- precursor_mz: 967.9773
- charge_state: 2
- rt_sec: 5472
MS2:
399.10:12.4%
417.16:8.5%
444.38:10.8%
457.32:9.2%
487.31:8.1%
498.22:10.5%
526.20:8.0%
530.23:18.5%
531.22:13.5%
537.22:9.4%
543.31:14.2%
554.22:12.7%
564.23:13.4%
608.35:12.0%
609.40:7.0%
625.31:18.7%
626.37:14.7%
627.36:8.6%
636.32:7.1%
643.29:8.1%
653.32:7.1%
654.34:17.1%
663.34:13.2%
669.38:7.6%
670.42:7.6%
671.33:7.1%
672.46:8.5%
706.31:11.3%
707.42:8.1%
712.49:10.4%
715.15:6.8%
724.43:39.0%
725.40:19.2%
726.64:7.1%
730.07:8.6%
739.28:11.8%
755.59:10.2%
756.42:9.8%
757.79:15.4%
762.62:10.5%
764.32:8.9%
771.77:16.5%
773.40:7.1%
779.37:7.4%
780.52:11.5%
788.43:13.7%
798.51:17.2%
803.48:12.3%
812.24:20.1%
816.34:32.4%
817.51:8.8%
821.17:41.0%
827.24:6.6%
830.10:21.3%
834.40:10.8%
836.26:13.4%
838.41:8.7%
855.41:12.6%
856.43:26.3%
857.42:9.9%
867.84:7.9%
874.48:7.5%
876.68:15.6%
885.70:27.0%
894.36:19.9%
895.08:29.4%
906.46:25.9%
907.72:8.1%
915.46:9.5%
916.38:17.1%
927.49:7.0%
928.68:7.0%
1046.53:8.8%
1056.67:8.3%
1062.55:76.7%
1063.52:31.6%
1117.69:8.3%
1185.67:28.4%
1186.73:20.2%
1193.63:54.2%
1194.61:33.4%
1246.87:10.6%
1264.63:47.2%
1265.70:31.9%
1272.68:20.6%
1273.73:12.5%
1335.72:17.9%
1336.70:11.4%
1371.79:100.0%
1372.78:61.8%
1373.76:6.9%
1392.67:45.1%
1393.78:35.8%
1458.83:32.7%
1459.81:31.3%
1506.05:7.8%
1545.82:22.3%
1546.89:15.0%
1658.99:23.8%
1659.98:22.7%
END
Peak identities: y5 = 564.23 | y6 = 663.34 | y8 = 906.46 | y10 = 1062.55 | y11 = 1193.63 | y12 = 1264.63 | y13 = 1335.72 | y14 = 1392.67 | b5 = 543.31 | b12 = 1185.67 | b13 = 1272.68 | b14 = 1371.79 | b15 = 1458.83 | b15^2 = 730.07 | b16 = 1545.82 | b16^2 = 773.40 | b17 = 1658.99 | b5-NH3 = 526.20 | b7-H2O = 653.32 | b7-NH3 = 654.34 | b8-H2O = 724.43 | b9-H2O = 855.41 | b9-NH3 = 856.43 | a7 = 643.29 | b9-NH3 13C = 857.42 | y10 13C = 1063.52 | b12 13C = 1186.73 | y11 13C = 1194.61 | y12 13C = 1265.70 | b13 13C = 1273.73 | y13 13C = 1336.70 | b14 13C = 1372.78 | y14 13C = 1393.78 | b15 13C = 1459.81 | b16 13C = 1546.89 | b17 13C = 1659.98
Potential peptides:
- VSENLGAAMVGRSVSSLEE [0.99]
Modifications: none
Elemental formula: C79H135N23O31S
Theoretical neutral mass: 1933.9415 Da
Precursor mass error: -0.8 ppm
Explained intensity: 56%
Cleavages seen: 12 of 18
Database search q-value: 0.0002
From protein: Probable pyridoxal 5'-phosphate synthase subunit PDX1 (snz1, O14027)
Location: 269-287
Protein's organism: Schizosaccharomyces pombe
Precursor neutral mass: 1933.940 Da
Residues whose order the peaks leave open: V1-L5, V10-G11

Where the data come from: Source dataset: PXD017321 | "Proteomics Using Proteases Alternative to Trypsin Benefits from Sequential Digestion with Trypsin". The sample material stems from Schizosaccharomyces pombe OY26. The study compares proteases alternative to trypsin (elastase, AspN, GluC, chymotrypsin, proteinase K), alone or in sequential digestion with trypsin, for protein identification and sequence coverage in fission yeast whole cell lysates. The runs deposited here are replicate digests of one lysate with AspN or GluC. Experimental condition: strain: oy26; material: whole cell lysate; extract: in-gel digest with GluC. Digestion of the proteins employed Glu-C. Data were collected with CID fragmentation on LTQ Orbitrap Elite. Expect fragment mass errors of up to 0.5 m/z.